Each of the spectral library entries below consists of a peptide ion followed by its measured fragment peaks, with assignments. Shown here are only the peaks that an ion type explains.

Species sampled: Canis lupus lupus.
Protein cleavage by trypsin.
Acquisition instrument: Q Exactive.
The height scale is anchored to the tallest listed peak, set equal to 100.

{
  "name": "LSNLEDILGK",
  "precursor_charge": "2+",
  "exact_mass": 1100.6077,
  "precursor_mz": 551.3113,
  "mz_values": [988.529, 971.499, 901.497, 787.451, 674.369, 672.323, 656.358, 545.328, 472.204, 471.244, 430.301, 358.159, 317.218, 315.166, 297.154, 243.133, 229.118, 228.134, 215.139, 204.133, 202.081, 201.123, 200.139, 187.107, 186.123, 183.112, 173.128, 147.112, 130.086, 129.102, 102.055, 87.056, 86.097, 84.081, 84.045],
  "intensity_values": [15, 4, 12, 9, 14, 3, 2, 7, 3, 2, 6, 4, 10, 6, 4, 2, 3, 3, 3, 11, 3, 16, 5, 2, 2, 3, 17, 8, 3, 8, 4, 11, 100, 7, 4],
  "assignment": ["y9", "y9-NH3", "y8", "y7", "y6", "b6", "y6-H2O", "y5", "internal NLED", "internal LEDI", "y4", "internal LED", "y3", "b3", "b3-H2O", "internal LE", "internal DI", "internal NL", "internal LE-CO", "y2", "internal SN", "b2", "internal NL-CO", "y2-NH3", "y2-H2O", "b2-H2O", "a2", "y1", "y1-NH3", "y1-H2O", "imm(E)", "imm(N)", "imm(L/I)", "imm(K-NH3)", "imm(E-H2O)"]
}
Match probability: 0.99

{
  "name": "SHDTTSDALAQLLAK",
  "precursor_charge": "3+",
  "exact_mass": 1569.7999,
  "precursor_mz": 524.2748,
  "mz_values": [928.393, 827.530, 815.313, 797.302, 756.494, 744.276, 726.262, 643.411, 626.384, 611.238, 572.374, 555.347, 542.216, 444.316, 441.169, 426.269, 408.159, 399.156, 384.223, 363.636, 355.232, 340.123, 331.232, 313.186, 306.124, 242.149, 225.097, 218.149, 203.065, 201.122, 200.139, 200.102, 185.128, 175.071, 157.133, 147.112, 130.086, 129.102, 110.071],
  "intensity_values": [8, 6, 70, 16, 29, 59, 9, 100, 4, 8, 27, 13, 10, 19, 11, 14, 7, 3, 4, 5, 5, 13, 20, 31, 4, 6, 23, 23, 6, 4, 4, 22, 8, 3, 11, 18, 9, 12, 6],
  "assignment": ["b9", "y8", "b8", "b8-H2O", "y7", "b7", "b7-H2O", "y6", "y6-NH3", "b6-H2O", "y5", "y5-NH3", "b5", "y4", "b4", "internal LAQL", "b8++", "b8-H2O++", "internal ALAQ", "b7-H2O++", "internal QLL", "b3", "y3", "internal LAQ", "b6-H2O++", "internal QL", "b2", "y2", "internal SD", "y2-NH3", "y2-H2O", "internal AQ", "internal AL", "internal SD-CO", "internal AL-CO", "y1", "y1-NH3", "y1-H2O", "imm(H)"]
}
Match probability: 0.99